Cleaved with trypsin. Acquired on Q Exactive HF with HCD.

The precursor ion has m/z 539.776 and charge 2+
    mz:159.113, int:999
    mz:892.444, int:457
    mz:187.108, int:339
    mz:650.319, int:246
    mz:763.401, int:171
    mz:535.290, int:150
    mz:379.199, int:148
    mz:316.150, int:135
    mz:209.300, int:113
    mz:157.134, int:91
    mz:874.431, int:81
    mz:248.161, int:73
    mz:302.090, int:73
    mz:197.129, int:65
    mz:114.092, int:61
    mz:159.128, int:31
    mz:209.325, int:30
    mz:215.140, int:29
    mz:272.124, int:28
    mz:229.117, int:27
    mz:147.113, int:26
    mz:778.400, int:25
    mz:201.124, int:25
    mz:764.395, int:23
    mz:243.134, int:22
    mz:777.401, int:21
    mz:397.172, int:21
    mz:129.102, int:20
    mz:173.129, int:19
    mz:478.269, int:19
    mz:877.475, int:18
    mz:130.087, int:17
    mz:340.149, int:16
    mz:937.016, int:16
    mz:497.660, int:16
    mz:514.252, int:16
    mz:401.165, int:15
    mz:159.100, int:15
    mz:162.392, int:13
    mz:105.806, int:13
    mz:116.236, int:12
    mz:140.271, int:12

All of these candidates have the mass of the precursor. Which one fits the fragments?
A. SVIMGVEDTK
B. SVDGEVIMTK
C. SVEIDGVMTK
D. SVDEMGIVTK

Which one? C, SVEIDGVMTK.

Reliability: 99%
Annotation:
147.113 y1
248.161 y2
379.199 y3
478.269 y4
535.290 y5
650.319 y6
763.401 y7
892.444 y8
187.108 b2
316.150 b3
129.102 y1-H2O
130.087 y1-NH3
874.431 y8-H2O
159.113 a2
201.124 int. VE-CO
215.140 int. EI-CO
229.117 int. VE
243.134 int. EI
272.124 int. DGV